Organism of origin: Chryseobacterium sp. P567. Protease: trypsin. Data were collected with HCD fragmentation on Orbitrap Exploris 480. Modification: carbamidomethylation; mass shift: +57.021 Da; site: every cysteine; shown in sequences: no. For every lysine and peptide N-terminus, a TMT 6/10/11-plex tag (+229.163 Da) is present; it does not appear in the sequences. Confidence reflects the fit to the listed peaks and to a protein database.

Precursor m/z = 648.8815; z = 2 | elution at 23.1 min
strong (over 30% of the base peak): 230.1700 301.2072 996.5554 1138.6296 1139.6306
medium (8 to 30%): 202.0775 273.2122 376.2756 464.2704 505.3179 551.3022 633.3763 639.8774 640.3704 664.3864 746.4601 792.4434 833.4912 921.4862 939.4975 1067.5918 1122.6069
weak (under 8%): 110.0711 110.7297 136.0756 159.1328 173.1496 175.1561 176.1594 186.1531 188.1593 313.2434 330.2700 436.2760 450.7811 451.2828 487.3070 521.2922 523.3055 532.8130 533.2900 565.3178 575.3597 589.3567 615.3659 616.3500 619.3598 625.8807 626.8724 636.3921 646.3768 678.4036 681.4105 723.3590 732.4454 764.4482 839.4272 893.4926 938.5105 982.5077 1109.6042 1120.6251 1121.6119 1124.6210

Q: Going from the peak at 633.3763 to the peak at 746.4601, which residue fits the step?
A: A difference of 113.0838 is observed; it matches leucine or isoleucine (L/I), residue mass 113.0841.

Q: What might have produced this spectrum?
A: AYSLQEK
Chance of being right: 99%

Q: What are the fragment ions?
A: {"230.1700": "intact tag", "301.2072": "b1", "996.5554": "y6", "376.2756": "y1", "833.4912": "y5", "551.3022": "b3", "464.2704": "b2", "792.4434": "b5", "921.4862": "b6", "273.2122": "a1", "633.3763": "y3", "505.3179": "y2", "664.3864": "b4", "746.4601": "y4", "639.8774": "prec-H2O^2", "640.3704": "prec-NH3^2", "436.2760": "a2", "636.3921": "a4", "523.3055": "a3", "616.3500": "y3-NH3", "764.4482": "a5", "893.4926": "a6", "646.3768": "b4-H2O", "533.2900": "b3-H2O", "487.3070": "y2-H2O", "136.0756": "imm(Y)", "615.3659": "y3-H2O"}

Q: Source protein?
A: GTP cyclohydrolase-2 (ribA, A0A1Z3W7M4, Chryseobacterium indologenes), residues 103 to 109; the same sequence is also encoded elsewhere (other genes: 1).

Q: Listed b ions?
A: b1, b2, b3, b4, b5 and b6.

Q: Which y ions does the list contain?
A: y1, y2, y3, y4, y5 and y6.

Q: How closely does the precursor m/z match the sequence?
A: Calculated m/z 648.8818 implies an error of -0.5 ppm.